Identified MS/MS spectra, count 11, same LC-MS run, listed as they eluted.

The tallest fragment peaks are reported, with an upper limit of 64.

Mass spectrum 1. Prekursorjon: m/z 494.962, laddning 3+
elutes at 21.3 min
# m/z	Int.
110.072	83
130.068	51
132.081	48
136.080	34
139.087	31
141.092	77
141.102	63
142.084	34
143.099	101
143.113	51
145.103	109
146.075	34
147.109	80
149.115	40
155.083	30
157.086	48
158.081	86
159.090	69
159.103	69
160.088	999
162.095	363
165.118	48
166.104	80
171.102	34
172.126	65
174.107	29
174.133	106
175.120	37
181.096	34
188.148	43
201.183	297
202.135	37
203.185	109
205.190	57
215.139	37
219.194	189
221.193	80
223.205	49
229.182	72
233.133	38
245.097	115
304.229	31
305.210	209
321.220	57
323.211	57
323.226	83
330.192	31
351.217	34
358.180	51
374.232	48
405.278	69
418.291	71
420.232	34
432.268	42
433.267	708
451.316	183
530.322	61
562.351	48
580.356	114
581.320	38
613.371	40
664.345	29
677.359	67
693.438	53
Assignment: [iTRAQ8plex]-QPM[Oxidation]ILEK[iTRAQ8plex]
Confidence: near certain
Next best: none found
From protein: Elongation factor Tu, mitochondrial (Tufm, Q8BFR5)
Location: 412-418
Annotation: 433.27 [b1] | 305.21 [intact tag] | 451.32 [y1] | 580.36 [y2] | 405.28 [a1] | 677.36 [b3] | 530.32 [b2] | 693.44 [y3] | 358.18 [internal PM[Oxidation]I] | 562.35 [y2-H2O]

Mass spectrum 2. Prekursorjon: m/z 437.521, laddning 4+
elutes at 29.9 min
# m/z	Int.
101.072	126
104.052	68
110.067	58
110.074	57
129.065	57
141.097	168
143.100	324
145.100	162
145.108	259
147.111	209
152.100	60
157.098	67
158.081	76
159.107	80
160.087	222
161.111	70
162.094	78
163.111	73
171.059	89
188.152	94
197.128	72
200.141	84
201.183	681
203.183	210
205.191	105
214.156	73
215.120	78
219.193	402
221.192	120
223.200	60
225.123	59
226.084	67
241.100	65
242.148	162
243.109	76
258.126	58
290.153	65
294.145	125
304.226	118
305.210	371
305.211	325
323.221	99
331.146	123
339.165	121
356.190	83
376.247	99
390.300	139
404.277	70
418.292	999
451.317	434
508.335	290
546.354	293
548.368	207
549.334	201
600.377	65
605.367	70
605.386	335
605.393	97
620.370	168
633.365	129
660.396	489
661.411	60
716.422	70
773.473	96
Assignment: [iTRAQ8plex]-LQNLQLQPGK[iTRAQ8plex]
Confidence: near certain
Next best: none found
From protein: Sterol carrier protein 2 (Scp2, P32020)
Location: 535-544
Annotation: 418.29 [b1] | 660.40 [b3] | 451.32 [y1] | 305.21 [intact tag] | 546.35 [b2] | 508.34 [y2] | 390.30 [a1] | 101.07 [immonium Q] | 605.39 [y3] | 773.47 [b4] | 356.19 [internal QNL] | 716.42 [y4-NH3]

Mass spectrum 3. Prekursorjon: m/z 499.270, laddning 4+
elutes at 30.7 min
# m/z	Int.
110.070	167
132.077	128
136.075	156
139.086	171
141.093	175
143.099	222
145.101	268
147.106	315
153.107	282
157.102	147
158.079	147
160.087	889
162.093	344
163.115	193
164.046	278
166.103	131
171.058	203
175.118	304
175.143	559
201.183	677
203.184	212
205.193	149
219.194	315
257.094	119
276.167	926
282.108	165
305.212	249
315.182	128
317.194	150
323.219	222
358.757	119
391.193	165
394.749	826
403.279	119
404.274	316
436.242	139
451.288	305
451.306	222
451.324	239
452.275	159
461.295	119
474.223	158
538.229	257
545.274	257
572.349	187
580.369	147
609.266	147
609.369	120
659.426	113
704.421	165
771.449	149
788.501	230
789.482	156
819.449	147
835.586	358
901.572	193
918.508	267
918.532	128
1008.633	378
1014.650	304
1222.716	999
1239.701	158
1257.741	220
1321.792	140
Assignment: [iTRAQ8plex]-IRVDILENQAM[Oxidation]DTR
Confidence: near certain
Next best: none found
From protein: Glutathione S-transferase Mu 2 (Gstm2, P15626)
Location: 95-108
Annotation: 276.17 [y2] | 394.75 [b4 2+] | 451.29 [b5 2+] | 1014.65 [b6] | 175.12 [y1] | 538.23 [y4] | 305.21 [intact tag] | 788.50 [b4] | 1257.74 [b8] | 901.57 [b5] | 572.35 [b7 2+] | 391.19 [y3] | 609.27 [y5]

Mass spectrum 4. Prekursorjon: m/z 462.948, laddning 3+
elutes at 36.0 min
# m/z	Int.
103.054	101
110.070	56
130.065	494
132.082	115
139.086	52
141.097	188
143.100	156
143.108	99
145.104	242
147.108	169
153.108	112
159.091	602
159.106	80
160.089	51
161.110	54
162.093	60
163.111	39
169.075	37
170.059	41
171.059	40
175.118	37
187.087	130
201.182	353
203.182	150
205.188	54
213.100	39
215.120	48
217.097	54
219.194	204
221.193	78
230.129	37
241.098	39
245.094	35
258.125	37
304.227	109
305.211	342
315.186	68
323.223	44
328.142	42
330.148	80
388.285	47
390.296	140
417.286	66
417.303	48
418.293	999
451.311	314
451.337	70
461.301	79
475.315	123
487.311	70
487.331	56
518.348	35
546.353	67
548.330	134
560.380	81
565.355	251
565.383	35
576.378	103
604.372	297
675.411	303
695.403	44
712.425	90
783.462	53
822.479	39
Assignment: [iTRAQ8plex]-LADAFNK[iTRAQ8plex]
Confidence: very likely
Next best: none found
From protein: Exportin-4 (Xpo4, Q9ESJ0)
Location: 1109-1115
Annotation: 418.29 [b1] | 305.21 [intact tag] | 451.31 [y1] | 675.41 [b4] | 604.37 [b3] | 565.36 [y2] | 390.30 [a1] | 548.33 [y2-NH3] | 712.43 [y3] | 783.46 [y4] | 695.40 [y3-NH3] | 822.48 [b5]

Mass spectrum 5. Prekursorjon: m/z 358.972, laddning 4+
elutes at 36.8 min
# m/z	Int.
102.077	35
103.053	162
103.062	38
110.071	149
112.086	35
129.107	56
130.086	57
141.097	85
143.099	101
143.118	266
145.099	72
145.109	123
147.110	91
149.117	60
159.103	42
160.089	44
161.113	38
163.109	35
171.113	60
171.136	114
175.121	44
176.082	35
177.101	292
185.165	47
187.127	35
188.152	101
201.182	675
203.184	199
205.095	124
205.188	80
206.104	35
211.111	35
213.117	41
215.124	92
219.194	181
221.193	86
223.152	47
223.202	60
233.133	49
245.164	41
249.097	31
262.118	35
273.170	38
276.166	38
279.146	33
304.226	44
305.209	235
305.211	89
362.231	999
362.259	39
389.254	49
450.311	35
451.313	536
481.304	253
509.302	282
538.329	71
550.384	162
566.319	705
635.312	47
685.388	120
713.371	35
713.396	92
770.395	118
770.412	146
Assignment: [iTRAQ8plex]-GFGFGLVK[iTRAQ8plex]
Confidence: near certain
Next best: none found
From protein: Non-selective voltage-gated ion channel VDAC2 (Vdac2, Q60930)
Location: 33-40
Annotation: 362.23 [b1] | 566.32 [b3] | 451.31 [y1] | 509.30 [b2] | 481.30 [a2] | 550.38 [y2] | 770.41 [b5] | 713.40 [b4] | 305.21 [intact tag] | 538.33 [a3] | 262.12 [internal GFG]

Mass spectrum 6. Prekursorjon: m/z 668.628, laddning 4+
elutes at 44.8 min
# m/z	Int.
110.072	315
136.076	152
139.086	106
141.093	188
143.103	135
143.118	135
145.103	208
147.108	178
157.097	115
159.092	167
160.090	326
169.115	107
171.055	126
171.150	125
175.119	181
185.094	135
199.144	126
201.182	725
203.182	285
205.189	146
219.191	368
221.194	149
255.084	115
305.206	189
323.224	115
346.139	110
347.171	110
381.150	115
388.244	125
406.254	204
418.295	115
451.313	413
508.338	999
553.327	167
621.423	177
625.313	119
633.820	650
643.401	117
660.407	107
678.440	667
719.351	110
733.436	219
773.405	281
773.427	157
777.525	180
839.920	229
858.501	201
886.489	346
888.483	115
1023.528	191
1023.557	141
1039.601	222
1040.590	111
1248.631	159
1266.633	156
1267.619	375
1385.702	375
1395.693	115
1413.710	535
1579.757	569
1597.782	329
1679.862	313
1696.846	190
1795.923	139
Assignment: [iTRAQ8plex]-TFYGLHQDFPSVVVVGLGK[iTRAQ8plex]
Confidence: near certain
Next best: none found
From protein: Cytosol aminopeptidase (Lap3, Q9CPY7)
Location: 85-103
Annotation: 508.34 [y2] | 678.44 [y4] | 633.82 [b8 2+] | 1579.76 [b11-H2O] | 1413.71 [b9] | 451.31 [y1] | 1385.70 [a9] | 886.49 [b5] | 1597.78 [b11] | 110.07 [immonium H] | 1679.86 [b12-NH3] | 773.41 [b4] | 839.92 [b12-H2O 2+] | 406.25 [b1] | 858.50 [a5] | 1696.85 [b12] | 777.53 [y5] | 621.42 [y3] | 553.33 [b2] | 1248.63 [b8-H2O] | 1266.63 [b8] | 136.08 [immonium Y] | 1023.56 [b6] | 1795.92 [b13] | 199.14 [internal VV] | 171.15 [internal VV-CO] | 625.31 [b8-NH3 2+] | 157.10 [internal VG] | 381.15 [internal HQD] | 1395.69 [b9-H2O]

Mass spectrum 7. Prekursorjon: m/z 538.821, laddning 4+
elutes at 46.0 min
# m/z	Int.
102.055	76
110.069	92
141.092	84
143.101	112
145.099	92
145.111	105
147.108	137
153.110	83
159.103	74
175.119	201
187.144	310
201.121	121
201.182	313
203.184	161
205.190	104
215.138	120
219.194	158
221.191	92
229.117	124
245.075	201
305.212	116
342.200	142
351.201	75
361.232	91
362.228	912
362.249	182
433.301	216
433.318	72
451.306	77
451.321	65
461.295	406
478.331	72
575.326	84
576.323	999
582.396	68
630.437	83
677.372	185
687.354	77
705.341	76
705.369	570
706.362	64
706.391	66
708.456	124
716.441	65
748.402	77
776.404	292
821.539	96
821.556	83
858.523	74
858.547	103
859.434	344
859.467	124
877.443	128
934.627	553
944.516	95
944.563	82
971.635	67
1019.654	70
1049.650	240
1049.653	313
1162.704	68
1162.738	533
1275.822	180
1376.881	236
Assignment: [iTRAQ8plex]-GVDEATIIDILTK[iTRAQ8plex]R
Confidence: near certain
Next best: none found
From protein: Annexin A1 (Anxa1, P10107)
Location: 59-72
Annotation: 576.32 [b3] | 362.23 [b1] | 705.37 [b4] | 934.63 [y5] | 1162.74 [y7] | 461.30 [b2] | 859.43 [b6-H2O] | 1049.65 [y6] | 187.14 [internal TI-CO] | 776.40 [b5] | 1376.88 [y9] | 433.30 [a2] | 245.08 [internal DE] | 175.12 [y1] | 677.37 [a4] | 1275.82 [y8] | 342.20 [internal IID] | 877.44 [b6] | 708.46 [y3] | 229.12 [internal ID] | 201.12 [internal ID-CO] | 215.14 [internal TI] | 305.21 [intact tag] | 821.56 [y4] | 687.35 [b4-H2O] | 102.06 [immonium E]

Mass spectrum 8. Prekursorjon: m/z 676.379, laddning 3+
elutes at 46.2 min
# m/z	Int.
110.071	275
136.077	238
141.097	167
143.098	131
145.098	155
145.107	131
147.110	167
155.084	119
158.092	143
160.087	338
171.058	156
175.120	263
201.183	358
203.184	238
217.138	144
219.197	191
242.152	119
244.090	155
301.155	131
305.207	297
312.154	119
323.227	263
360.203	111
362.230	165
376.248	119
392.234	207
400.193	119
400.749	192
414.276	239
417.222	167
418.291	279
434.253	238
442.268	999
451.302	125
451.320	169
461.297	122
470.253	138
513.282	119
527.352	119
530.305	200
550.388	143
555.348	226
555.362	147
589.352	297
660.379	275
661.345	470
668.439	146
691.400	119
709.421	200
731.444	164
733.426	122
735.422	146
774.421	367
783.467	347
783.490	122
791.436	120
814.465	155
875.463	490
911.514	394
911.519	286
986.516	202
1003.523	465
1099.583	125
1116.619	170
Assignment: [iTRAQ8plex]-HLLDQIQTLMLQNR
Confidence: near certain
Next best: none found
Annotation: 442.27 [b1] | 875.46 [y7] | 661.35 [y5] | 1003.52 [y8] | 774.42 [y6] | 783.47 [b4] | 911.52 [b5] | 110.07 [immonium H] | 175.12 [y1] | 414.28 [a1] | 392.23 [b4 2+] | 986.52 [y8-NH3] | 530.31 [y4] | 1116.62 [y9] | 417.22 [y3] | 555.36 [b2] | 668.44 [b3] | 158.09 [y1-NH3] | 1099.58 [y9-NH3] | 242.15 [internal QI] | 400.19 [y3-NH3] | 513.28 [y4-NH3] | 527.35 [a2]

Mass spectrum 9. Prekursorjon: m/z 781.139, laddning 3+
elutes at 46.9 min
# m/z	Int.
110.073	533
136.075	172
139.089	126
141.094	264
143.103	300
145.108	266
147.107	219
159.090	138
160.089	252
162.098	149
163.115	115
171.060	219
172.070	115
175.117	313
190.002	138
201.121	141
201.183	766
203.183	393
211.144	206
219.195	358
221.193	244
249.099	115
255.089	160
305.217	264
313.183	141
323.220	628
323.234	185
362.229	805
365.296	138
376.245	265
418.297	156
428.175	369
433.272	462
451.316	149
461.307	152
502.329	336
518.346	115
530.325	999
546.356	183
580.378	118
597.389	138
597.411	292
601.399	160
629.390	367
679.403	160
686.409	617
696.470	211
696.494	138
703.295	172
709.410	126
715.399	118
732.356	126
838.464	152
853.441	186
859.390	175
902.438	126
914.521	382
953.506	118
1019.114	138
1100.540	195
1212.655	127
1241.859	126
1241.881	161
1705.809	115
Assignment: [iTRAQ8plex]-QLYEFDIK[iTRAQ8plex]VPLLVR
Confidence: very likely
Next best: none found
From protein: N-acetylglucosamine-6-sulfatase (Gns, Q8BFR4)
Location: 334-347
Annotation: 433.27 [b1] | 175.12 [y1] | 597.41 [y5] | 696.47 [y6] | 1100.54 [b6] | 546.36 [b2] | 136.08 [immonium Y] | 838.46 [b4] | 1241.86 [y8] | 709.41 [b3] | 580.38 [y5-NH3]

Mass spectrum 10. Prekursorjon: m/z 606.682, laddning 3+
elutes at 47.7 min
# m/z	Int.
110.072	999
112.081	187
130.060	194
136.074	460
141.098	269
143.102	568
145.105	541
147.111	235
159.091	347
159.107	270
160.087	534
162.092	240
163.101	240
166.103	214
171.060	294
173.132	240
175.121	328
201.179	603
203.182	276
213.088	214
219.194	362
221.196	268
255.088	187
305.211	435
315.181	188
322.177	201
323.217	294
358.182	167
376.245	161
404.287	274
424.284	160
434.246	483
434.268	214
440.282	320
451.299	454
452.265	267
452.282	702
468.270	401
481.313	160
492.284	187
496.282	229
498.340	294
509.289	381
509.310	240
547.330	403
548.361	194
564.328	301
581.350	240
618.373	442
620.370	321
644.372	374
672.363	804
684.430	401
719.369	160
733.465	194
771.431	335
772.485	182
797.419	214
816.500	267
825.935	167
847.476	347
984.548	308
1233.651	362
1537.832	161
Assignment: [iTRAQ8plex]-FPALTHYWPLIR
Confidence: near certain
Next best: none found
Annotation: 110.07 [immonium H] | 452.28 [b1] | 136.07 [immonium Y] | 305.21 [intact tag] | 684.43 [y5] | 159.09 [immonium W] | 847.48 [y6] | 175.12 [y1] | 620.37 [b3] | 984.55 [y7] | 498.34 [y4] | 816.50 [b5-H2O] | 733.47 [b4] | 424.28 [a1] | 481.31 [y4-NH3]

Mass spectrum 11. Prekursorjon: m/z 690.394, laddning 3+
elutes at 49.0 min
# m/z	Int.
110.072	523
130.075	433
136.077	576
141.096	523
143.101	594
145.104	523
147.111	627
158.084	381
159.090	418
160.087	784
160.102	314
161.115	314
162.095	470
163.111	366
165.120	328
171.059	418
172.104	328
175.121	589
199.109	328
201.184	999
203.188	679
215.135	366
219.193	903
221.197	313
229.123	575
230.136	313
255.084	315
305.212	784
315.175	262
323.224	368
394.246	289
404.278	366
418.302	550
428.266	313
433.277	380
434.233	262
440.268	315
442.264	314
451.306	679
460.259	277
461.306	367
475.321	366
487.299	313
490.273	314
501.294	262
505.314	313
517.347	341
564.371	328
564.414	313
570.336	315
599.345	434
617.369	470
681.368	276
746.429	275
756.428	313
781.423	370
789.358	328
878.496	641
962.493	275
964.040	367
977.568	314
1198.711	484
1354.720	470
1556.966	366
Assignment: [iTRAQ8plex]-QNRFEIVYNLLSLR
Confidence: very likely
Next best: none found
From protein: NADH dehydrogenase [ubiquinone] iron-sulfur protein 3, mitochondrial (Ndufs3, Q9DCT2)
Location: 122-135
Annotation: 305.21 [intact tag] | 878.50 [y7] | 175.12 [y1] | 136.08 [immonium Y] | 1354.72 [b8] | 433.28 [b1] | 490.27 [b5 2+] | 977.57 [y8] | 962.49 [b5-NH3]

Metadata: Source species: Mus musculus. Recorded for this sample: material: cultured fibroblast cells; time: 24 h treatment; medium: DMEM with 10% fetal bovine serum; mixed in run: normal NIH-3T3 and Ras-transformed NIH-3T3 cells treated with vehicle (DMSO), geldanamycin, PU-H71 or pochoxime A. enzyme=trypsin. Spectra were acquired on TripleTOF 5600.